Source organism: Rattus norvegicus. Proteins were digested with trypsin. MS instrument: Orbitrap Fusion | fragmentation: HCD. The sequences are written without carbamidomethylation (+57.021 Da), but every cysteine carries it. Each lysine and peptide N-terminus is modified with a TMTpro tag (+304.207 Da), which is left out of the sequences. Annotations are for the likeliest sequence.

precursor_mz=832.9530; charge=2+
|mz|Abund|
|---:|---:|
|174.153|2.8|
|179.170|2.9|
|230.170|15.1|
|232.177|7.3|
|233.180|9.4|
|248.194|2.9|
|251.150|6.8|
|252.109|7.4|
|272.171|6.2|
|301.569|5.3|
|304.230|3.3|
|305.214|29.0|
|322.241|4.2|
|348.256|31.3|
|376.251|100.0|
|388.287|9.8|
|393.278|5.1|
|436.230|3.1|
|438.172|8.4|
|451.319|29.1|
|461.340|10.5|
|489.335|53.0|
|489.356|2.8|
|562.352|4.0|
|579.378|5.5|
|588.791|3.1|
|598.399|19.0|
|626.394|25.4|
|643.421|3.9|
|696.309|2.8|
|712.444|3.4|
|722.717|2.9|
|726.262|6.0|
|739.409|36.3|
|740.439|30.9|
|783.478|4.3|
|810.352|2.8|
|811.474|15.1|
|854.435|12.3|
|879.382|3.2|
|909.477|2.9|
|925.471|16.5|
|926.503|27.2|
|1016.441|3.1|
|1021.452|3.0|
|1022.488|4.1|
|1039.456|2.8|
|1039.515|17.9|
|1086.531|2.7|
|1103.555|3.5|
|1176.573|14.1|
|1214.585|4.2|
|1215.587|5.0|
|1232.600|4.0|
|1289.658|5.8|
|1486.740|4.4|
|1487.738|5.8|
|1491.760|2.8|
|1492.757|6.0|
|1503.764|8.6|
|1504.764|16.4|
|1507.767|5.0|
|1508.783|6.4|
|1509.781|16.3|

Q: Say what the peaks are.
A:
- y1 +K, 451.32
- y2 +Q, 579.38
- y3 +C, 739.41
- y4 +D, 854.44
- y5 +A, 925.47
- y6 +N, 1039.52
- y7 +H, 1176.57
- y7^2, 588.79
- y8 +L, 1289.66
- b1 +A, 376.25
- b2 +L, 489.34
- b3 +H, 626.39
- b4 +N, 740.44
- b5 +A, 811.47
- b6 +D, 926.50
- b7 +C, 1086.53
- b8 +Q, 1214.59
- y2-NH3, 562.35
- y6-NH3, 1022.49
- b6-NH3, 909.48
- a1, 348.26
- a2, 461.34
- a3, 598.40
- a4, 712.44
- a5, 783.48
- int LH, 251.15
- int HN, 252.11
- int LHNA, 436.23
- int HNAD, 438.17
- intact tag, 305.21
- b8+i, 1215.59

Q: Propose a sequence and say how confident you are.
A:
- ALHNADCQK | high